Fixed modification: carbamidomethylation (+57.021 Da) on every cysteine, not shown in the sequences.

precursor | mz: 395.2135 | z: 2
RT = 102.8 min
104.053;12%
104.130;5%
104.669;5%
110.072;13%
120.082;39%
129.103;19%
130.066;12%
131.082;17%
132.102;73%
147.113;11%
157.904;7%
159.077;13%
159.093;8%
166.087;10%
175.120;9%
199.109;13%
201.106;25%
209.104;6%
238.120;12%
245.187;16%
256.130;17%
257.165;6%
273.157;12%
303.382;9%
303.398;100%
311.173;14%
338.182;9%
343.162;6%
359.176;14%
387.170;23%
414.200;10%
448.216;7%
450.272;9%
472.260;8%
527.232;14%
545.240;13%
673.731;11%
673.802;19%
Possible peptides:
- ASPTGMIL, probability 0.99
Modifications: none
Cleavages seen: 5 of 7
Protein match: glutaryl-CoA dehydrogenase (ETF) (152078_at, Q9VMC6)
Protein positions: 241-248
Taxon: Drosophila melanogaster
Observed mass: 788.412 Da
Termini: one end was not made by the enzyme
Annotation:
104.053;12% (Imm-M)
104.130;5% (?)
104.669;5% (?)
110.072;13% (?)
120.082;39% (?)
129.103;19% (?)
130.066;12% (?)
131.082;17% (a2)
132.102;73% (y1)
147.113;11% (?)
157.904;7% (?)
159.077;13% (b2)
159.093;8% (?)
166.087;10% (?)
175.120;9% (?)
199.109;13% (?)
201.106;25% (?)
209.104;6% (?)
238.120;12% (b3-18)
245.187;16% (y2)
256.130;17% (b3)
257.165;6% (?)
273.157;12% (?)
303.382;9% (?)
303.398;100% (?)
311.173;14% (?)
338.182;9% (?)
343.162;6% (SPTG internal)
359.176;14% (?)
387.170;23% (PTGM internal)
414.200;10% (b5)
448.216;7% (?)
450.272;9% (?)
472.260;8% (?)
527.232;14% (b6-18)
545.240;13% (b6)
673.731;11% (?)
673.802;19% (?)

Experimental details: Taxon: Drosophila melanogaster. Cleavage enzyme: trypsin. These are HCD spectra.